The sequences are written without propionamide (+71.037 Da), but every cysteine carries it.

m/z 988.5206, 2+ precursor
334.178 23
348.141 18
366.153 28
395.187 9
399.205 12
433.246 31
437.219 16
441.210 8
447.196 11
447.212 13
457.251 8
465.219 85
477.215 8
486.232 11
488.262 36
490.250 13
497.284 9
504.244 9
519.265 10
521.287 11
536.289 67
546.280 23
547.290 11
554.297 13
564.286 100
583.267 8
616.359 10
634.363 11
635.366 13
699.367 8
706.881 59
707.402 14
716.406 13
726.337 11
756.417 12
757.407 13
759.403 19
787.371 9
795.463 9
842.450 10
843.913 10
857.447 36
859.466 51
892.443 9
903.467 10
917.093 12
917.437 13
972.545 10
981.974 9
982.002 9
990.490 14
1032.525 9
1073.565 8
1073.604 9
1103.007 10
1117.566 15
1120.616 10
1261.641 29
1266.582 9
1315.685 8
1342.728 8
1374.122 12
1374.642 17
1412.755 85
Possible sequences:
1. MSFVVPNQTLPQLNIM[Oxidation]K (firm, 99%)
Mods: oxidation on M16
Theoretical neutral mass: 1975.0271 Da
Precursor error: -0.2 ppm
Matched intensity: 58%
Bond coverage: 8 of 16
Protein: Inositol polyphosphate 5-phosphatase OCRL (OCRL, Q01968)
Organism: Homo sapiens
Order not shown by the fragments: M1-F3, N7-Q8, P11-Q12, L13-K17
Matched peaks: [(334.178, "internal SFV"), (348.141, "b_3-H2O"), (366.153, "b_3"), (433.246, "internal SFVV"), (437.219, "a_4"), (441.210, "internal PNQT"), (447.212, "b_4-H2O"), (465.219, "b_4"), (504.244, "y_4-NH3"), (536.289, "a_5"), (546.280, "b_5-H2O"), (554.297, "internal PNQTL"), (564.286, "b_5"), (634.363, "y_5"), (706.881, "y_12^2"), (756.417, "y_13^2"), (842.450, "y_7-NH3"), (859.466, "y_7"), (972.545, "y_8"), (1073.604, "y_9"), (1117.566, "b_10"), (1315.685, "y_11"), (1412.755, "y_12")]

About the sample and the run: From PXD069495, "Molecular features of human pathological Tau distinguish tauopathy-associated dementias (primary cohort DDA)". Derived from Homo sapiens. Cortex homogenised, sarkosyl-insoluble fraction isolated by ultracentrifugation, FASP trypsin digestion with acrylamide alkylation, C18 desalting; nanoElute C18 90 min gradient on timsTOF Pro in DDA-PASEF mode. The proteins had been digested by trypsin. Acquired on timsTOF Pro.